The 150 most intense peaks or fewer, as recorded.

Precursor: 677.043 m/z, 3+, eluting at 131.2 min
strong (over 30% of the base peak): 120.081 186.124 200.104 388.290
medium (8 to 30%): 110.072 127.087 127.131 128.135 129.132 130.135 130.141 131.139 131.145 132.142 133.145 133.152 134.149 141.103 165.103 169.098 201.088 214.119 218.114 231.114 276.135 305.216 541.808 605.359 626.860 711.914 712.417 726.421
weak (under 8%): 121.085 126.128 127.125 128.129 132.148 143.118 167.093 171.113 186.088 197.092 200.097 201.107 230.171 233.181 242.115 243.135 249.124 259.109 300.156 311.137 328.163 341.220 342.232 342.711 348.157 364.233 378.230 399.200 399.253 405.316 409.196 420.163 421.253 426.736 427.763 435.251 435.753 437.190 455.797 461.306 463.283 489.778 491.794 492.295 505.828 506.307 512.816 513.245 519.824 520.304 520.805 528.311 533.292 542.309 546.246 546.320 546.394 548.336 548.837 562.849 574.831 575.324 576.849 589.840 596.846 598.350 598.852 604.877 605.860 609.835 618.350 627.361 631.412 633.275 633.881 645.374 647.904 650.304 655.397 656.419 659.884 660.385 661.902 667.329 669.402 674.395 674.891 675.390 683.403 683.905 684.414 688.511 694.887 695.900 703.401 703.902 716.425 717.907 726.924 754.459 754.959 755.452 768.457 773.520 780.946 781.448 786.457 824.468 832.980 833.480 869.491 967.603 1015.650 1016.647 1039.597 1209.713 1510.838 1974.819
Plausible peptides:
1. NVNAGGHK(+304.21)LGLGLEFQA | 99%
Modified residues: a TMTpro tag on K8
Elemental formula: C84[13C]7H146N24[15N]2O26
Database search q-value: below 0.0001
Order not fixed by the main ion series: N1-V2, Q16-A17
Fragment assignments: 110.072 -> imm. H, 120.081 -> imm. F, 121.085 -> imm. F M+1, 126.128 -> reporter ion, 127.125 -> reporter ion, 127.131 -> reporter ion, 128.129 -> reporter ion, 128.135 -> reporter ion, 129.132 -> reporter ion, 130.135 -> reporter ion, 130.141 -> reporter ion, 131.139 -> reporter ion, 131.145 -> reporter ion, 132.142 -> reporter ion, 132.148 -> reporter ion, 133.145 -> reporter ion, 133.152 -> reporter ion, 134.149 -> reporter ion, 143.118 -> internal LG-CO, 171.113 -> internal LG, 186.088 -> internal NA, 186.124 -> a2, 197.092 -> b2-NH3, 200.104 -> y2-H2O, 201.088 -> y2-NH3, 201.107 -> y2-H2O M+1, 214.119 -> b2, 218.114 -> y2, 243.135 -> internal LE, 276.135 -> internal FQ, 300.156 -> internal GLE, 305.216 -> whole tag, 311.137 -> b3-NH3, 328.163 -> b3, 341.220 -> internal LGLG, 348.157 -> y3-NH3, 399.200 -> b4, 513.245 -> b6, 533.292 -> b8-NH3^2, 541.808 -> b8^2, 542.309 -> b8^2 M+1, 546.394 -> internal K(+304.21)L, 589.840 -> b9-NH3^2, 598.350 -> b9^2, 598.852 -> b9^2 M+1, 618.350 -> b10-NH3^2, 626.860 -> b10^2, 627.361 -> b10^2 M+1, 633.275 -> b7-NH3, 650.304 -> b7, 674.395 -> b11-H2O^2, 674.891 -> b11-NH3^2, 675.390 -> b11-NH3^2 M+1, 683.403 -> b11^2, 683.905 -> b11^2 M+1, 684.414 -> internal GGHK(+304.21), 703.401 -> b12-NH3^2, 703.902 -> b12-NH3^2 M+1, 711.914 -> b12^2, 712.417 -> b12^2 M+1, 768.457 -> b13^2, 824.468 -> b14-NH3^2, 832.980 -> b14^2, 833.480 -> b14^2 M+1

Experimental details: organism=Mus musculus. Sample conditions: strain: Ts65Dn x B6C3F1 offspring; material: cerebral cortex synaptic fraction; extract: Triton-insoluble synaptic fraction. Proteins were digested with trypsin. The mass spectrometer was Orbitrap Fusion.